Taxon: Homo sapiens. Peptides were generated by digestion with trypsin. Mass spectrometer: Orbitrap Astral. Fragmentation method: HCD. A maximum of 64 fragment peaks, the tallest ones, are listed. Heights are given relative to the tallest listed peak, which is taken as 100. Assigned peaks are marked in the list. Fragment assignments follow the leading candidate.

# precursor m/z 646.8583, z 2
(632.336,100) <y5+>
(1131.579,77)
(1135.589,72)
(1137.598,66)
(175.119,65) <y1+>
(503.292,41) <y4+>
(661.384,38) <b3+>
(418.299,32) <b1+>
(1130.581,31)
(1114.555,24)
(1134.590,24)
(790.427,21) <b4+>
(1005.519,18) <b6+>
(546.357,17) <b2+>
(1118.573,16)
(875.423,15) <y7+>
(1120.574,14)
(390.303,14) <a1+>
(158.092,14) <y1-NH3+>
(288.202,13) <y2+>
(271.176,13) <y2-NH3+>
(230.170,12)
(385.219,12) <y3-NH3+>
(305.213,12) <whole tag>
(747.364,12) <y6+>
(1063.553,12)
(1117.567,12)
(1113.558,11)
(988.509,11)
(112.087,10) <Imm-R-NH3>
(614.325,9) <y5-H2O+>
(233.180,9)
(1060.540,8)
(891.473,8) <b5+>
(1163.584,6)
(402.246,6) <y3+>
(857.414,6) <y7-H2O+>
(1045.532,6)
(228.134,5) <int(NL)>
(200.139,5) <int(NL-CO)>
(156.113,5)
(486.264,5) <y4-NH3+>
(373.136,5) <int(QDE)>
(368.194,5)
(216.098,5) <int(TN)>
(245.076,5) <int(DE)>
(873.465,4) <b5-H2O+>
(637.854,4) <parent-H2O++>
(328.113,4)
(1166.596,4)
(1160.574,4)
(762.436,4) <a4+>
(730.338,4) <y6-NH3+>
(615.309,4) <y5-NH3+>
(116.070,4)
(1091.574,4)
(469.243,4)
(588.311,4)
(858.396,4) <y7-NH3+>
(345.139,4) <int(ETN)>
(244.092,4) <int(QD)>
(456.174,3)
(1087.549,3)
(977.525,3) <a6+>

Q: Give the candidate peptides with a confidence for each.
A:
#1 [TMTpro]-LQDETNLR (prob. 0.99)